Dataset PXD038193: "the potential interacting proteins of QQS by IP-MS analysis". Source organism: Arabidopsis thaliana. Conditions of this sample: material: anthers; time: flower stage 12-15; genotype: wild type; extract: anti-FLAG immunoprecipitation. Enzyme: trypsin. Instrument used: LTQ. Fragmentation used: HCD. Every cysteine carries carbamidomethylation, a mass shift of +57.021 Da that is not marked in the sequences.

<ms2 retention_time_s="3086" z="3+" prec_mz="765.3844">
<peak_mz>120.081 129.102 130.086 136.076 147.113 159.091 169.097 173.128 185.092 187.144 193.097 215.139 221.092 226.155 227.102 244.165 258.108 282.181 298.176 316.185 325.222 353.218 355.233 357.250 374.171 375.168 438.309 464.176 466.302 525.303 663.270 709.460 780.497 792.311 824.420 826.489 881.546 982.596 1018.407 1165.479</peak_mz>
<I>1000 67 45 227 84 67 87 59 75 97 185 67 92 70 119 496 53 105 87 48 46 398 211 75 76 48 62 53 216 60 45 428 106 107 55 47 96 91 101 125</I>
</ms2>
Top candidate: GYGDAAQEPEFFTTAPALAIPK
Probability: 0.99
PTMs: none
Calculated mass: 2293.1267 Da
Residues whose order the peaks leave open: G1-Y2, G3-A5, A6-Q7, P9-E10, P16-A19
Marked peaks: 120.081 is F immonium, 244.165 is y2, 709.460 is y7, 353.218 is int. APAL, 136.076 is Y immonium, 466.302 is int. PALAI, 355.233 is y7++, 193.097 is a2, 1165.479 is b11, 227.102 is int. EP, 792.311 is b8, 780.497 is y8, 282.181 is int. PAL, 1018.407 is b10, 881.546 is y9, 221.092 is b2, 982.596 is y10, 169.097 is int. AP, 147.113 is y1, 374.171 is int. PEF, 357.250 is y3, 226.155 is y2-H2O, 129.102 is y1-H2O, 464.176 is b5, 258.108 is int. QE, 130.086 is y1-NH3, 663.270 is b7